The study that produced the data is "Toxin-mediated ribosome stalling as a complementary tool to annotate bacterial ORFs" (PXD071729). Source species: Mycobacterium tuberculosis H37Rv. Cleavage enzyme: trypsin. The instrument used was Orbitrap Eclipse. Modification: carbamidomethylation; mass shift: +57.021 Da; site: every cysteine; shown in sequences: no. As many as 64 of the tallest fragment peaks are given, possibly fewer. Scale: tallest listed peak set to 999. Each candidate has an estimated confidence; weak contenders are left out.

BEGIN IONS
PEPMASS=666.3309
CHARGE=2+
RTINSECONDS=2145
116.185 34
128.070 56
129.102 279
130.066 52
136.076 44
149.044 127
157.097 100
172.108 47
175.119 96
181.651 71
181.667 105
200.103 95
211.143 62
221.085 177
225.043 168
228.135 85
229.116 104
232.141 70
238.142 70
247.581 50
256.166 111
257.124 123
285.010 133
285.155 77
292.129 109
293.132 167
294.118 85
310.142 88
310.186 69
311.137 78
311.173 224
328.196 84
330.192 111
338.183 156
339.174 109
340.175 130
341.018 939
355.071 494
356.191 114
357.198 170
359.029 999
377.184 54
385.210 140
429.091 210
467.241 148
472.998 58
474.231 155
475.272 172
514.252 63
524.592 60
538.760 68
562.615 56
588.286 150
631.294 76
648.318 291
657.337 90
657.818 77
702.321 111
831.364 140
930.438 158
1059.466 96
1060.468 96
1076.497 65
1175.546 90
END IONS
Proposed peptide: GVVEVEEDSRGR 0.99
Modifications: none
Chemical formula: C53H90N18O22
Error: -0.3 ppm
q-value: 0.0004
Stretches of unproven order: G1-V2, V5-D8, S9-R10
Interpreted peaks:
  129.102 a(2)
  475.272 y(4)
  930.438 y(8)-NH3
  474.231 y(8)^2
  588.286 y(10)^2
  831.364 y(7)-NH3
  385.210 b(4)
  702.321 y(6)-NH3
  256.166 b(3)
  157.097 b(2)
  175.119 y(1)
  1059.466 y(9)-NH3
  1060.468 y(9)-NH3 M+1
  657.818 precursor-NH3^2
  232.141 y(2)
  538.760 y(9)^2
  1076.497 y(9)